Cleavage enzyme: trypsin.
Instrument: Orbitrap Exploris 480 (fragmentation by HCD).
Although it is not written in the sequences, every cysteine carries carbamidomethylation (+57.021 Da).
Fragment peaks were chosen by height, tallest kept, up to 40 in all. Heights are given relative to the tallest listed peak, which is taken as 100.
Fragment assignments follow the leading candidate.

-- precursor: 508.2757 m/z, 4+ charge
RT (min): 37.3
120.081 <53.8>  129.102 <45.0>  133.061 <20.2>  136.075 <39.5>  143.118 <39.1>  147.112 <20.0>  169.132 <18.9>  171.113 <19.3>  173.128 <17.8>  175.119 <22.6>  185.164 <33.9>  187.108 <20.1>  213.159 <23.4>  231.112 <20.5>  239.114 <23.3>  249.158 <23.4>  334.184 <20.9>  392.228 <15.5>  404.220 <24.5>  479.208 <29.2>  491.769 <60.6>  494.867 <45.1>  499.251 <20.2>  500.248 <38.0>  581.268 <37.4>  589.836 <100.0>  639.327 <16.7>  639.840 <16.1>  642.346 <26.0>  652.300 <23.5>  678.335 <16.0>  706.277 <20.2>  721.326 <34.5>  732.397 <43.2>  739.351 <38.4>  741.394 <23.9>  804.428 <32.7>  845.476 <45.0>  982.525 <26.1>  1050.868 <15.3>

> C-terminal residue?
R, arginine.

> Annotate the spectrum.
175.12 y1 +R
404.22 y3 +TQ
732.40 y6 +NTI
845.48 y7 +I
982.53 y8 +H
491.77 y8^2+
589.84 y10^2+ +PV
581.27 b6
652.30 b7 +A
739.35 b8 +S
721.33 b8-18
334.18 int. PVH

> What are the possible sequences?
HGIGTDASIPVHINTITQR
How sure: 0.99
Not ruled out: none in contention

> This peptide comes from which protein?
DNA topoisomerase (top-3b, H1UBJ9), residues 509 to 527.